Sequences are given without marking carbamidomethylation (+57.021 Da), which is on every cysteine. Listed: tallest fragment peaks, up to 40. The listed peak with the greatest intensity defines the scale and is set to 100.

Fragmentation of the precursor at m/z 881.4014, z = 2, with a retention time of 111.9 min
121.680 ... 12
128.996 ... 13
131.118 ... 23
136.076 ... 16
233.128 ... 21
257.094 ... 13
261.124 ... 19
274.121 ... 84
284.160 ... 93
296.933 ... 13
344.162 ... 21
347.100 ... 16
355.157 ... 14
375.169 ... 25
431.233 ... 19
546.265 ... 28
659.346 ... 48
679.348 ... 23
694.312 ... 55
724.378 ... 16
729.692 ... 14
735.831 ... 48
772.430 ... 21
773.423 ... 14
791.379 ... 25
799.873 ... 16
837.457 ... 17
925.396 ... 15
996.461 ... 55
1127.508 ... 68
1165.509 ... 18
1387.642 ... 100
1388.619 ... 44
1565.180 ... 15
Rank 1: LCTPYMDTTGYGNLR
Probability: 90%
Also possible: none
Molecular formula: C75H116N20O25S2; Error: +1.2 ppm; Precursor neutral mass: 1760.788 Da; Order taken from the database: L1-C2, P4-Y5, D7-T9, G10-R15
Assigned peaks:
679.348	y6
996.461	y9 +DTT
1127.508	y10 +M
1387.642	y12 +PY
694.312	y12^2
274.121	b2 +LC
375.169	b3 +T
735.831	y13-18^2
233.128	internal PY-28
261.124	internal PY
136.076	imm. Y

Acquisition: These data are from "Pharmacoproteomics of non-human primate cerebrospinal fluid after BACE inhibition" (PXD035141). Sampled organism(s): Macaca mulatta. The sample: material: cerebrospinal fluid. The digesting enzyme was trypsin. The spectra come from Q Exactive, and fragmentation was by HCD.